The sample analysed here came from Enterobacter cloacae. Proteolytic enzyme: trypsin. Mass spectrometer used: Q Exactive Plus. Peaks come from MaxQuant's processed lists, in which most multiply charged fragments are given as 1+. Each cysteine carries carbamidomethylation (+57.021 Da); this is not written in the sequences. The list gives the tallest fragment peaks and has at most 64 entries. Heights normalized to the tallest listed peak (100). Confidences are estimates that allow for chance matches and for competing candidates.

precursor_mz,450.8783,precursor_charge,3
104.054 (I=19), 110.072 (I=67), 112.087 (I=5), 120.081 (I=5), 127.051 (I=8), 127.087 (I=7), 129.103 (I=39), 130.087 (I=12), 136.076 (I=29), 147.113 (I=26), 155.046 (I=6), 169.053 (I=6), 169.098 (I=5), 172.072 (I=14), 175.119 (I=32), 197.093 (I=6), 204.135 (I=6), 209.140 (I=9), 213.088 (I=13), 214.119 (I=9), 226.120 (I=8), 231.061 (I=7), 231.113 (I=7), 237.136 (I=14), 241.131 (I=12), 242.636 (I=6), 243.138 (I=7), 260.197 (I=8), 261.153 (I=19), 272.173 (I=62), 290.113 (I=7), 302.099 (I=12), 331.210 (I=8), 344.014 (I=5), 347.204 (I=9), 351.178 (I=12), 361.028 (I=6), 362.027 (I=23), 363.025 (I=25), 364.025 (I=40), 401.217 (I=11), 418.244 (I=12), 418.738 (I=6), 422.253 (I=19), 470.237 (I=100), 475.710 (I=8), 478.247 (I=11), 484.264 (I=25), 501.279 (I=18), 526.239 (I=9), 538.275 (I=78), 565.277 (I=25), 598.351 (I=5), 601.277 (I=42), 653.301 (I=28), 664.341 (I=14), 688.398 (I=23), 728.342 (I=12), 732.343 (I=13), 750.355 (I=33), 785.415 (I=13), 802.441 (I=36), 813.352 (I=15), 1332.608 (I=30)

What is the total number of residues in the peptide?
It contains 11 residues.

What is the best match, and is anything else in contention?
TRPDMPN[+0.9840]HEPR
Certainty: 99%

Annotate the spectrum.
104.05 → Imm-M
110.07 → Imm-H
112.09 → Imm-R-NH3
175.12 → y1
213.09 → internal PD
241.13 → b2-NH3
272.17 → y2
401.22 → y3
470.24 → b4
475.71 → b8++
538.28 → y4
601.28 → b5
653.30 → y5
732.34 → y6-H2O
750.36 → y6
813.35 → b7

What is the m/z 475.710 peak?
It is b8++ at m/z 475.710: the first 8 residues (TRPDMPNH), charge 2+.

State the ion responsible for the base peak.
Identity of m/z 470.237: b4 - the first 4 residues (TRPD), charge 1+.

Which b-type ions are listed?
b4, b5, b7 and b8.